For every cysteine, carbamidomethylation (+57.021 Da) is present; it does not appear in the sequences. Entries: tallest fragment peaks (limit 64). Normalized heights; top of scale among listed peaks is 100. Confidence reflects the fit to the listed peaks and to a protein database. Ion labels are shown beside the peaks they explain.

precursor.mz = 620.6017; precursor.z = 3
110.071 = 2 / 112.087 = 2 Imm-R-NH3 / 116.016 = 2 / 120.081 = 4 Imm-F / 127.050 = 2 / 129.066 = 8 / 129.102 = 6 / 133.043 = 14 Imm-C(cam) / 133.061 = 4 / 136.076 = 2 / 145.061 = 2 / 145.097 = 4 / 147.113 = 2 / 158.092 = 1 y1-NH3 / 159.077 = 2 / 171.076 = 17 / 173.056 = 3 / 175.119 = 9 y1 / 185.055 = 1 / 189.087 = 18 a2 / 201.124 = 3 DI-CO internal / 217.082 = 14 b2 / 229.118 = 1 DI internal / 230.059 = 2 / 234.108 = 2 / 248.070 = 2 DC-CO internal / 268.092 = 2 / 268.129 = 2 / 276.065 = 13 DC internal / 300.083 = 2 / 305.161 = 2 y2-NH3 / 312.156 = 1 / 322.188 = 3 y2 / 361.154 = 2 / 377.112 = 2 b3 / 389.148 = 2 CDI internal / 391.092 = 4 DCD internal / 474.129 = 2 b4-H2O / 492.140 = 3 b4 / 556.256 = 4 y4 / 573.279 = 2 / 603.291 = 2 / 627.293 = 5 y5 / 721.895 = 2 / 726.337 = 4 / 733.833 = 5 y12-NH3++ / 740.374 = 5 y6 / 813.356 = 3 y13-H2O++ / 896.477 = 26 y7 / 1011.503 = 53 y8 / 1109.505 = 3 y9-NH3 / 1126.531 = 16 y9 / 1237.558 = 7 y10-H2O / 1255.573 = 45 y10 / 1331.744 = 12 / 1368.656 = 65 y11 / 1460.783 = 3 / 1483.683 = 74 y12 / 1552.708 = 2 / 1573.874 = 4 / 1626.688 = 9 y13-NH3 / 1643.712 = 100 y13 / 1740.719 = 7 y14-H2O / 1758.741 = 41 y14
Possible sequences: {"TDCDIEDDRLAAM(+31.99)FR": "probable"}
Modifications: dioxidation on M13; Formula: C74H118N22O30S2; Precursor error: +0.4 ppm; Bond coverage: 13 of 14; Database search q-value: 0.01

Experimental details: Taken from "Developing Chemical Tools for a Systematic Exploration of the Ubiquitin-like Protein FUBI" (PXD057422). Sampled organism(s): Homo sapiens. The sample: strain: HEK293T; material: cell lysate pulldown; extract: neutravidin affinity pulldown. Protein digestion was performed with trypsin. These spectra were measured on Orbitrap Exploris 480. Fragment peaks have been charge-reduced to 1+ wherever their charge could be determined.